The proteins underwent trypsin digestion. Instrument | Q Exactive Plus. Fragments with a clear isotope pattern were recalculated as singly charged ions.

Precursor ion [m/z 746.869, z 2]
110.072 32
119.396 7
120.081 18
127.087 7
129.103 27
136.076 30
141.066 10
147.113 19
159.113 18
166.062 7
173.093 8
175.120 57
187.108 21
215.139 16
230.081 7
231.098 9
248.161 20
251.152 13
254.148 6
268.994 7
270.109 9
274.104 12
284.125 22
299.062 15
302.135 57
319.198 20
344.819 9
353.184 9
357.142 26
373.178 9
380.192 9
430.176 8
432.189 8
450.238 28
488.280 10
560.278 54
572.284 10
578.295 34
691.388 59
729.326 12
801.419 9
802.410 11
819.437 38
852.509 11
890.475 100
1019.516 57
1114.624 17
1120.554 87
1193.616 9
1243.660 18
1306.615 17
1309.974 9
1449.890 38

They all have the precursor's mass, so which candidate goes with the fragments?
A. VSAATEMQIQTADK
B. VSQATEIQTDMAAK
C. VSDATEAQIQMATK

C

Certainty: 0.99
Fragment matches: y1 at 147.113; y2 at 248.161; y3 at 319.198; y4 at 450.238; y5 at 578.295; y6 at 691.388; y7 at 819.437; y8 at 890.475; y9 at 1019.516; y10 at 1120.554; y12 at 1306.615; b2 at 187.108; b3 at 302.135; b4 at 373.178; y1-H2O at 129.103; y5-H2O at 560.278; y7-H2O at 801.419; y7-NH3 at 802.410; b3-H2O at 284.125; a2 at 159.113; AT internal at 173.093; TE internal at 231.098; SDA internal at 274.104; QMAT internal at 432.189